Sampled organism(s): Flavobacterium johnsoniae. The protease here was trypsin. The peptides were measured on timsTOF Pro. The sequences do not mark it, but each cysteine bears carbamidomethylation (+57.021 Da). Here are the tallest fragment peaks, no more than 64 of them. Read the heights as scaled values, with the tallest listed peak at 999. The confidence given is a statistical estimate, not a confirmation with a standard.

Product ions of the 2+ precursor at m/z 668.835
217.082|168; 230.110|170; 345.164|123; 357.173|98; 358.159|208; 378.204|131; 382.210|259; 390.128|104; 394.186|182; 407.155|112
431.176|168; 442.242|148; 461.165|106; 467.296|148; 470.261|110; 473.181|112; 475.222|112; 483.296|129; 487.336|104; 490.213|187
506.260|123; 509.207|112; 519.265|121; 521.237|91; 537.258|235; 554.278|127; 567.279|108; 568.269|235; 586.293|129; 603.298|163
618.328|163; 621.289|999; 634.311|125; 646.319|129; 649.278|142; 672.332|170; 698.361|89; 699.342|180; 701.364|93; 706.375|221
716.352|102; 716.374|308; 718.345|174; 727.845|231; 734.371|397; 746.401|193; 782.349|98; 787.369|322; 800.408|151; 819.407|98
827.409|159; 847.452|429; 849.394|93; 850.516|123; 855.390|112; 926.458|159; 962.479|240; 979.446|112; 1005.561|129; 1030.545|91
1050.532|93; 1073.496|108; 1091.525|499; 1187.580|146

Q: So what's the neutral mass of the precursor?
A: Neutral mass = 2 × (m/z − 1.00728) = 1335.655 Da.

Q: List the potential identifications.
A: ITYQDLLDELN
Estimated confidence: 0.99
Next best: nothing close

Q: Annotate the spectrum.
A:
m/z 357.173: y3-H2O
m/z 358.159: y3-NH3
m/z 378.204: b3
m/z 407.155: internal YQD
m/z 470.261: internal QDLL
m/z 473.181: y4-NH3
m/z 490.213: y4
m/z 506.260: b4
m/z 603.298: y5
m/z 621.289: b5
m/z 706.375: a6
m/z 716.352: b6-H2O
m/z 716.374: y6
m/z 734.371: b6
m/z 847.452: b7
m/z 962.479: b8
m/z 1091.525: b9
m/z 1187.580: b10-NH3

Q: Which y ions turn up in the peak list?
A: y4, y5 and y6.

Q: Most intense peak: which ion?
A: m/z 621.289 is labelled b5, which refers to the first 5 residues (ITYQD), charge 1+.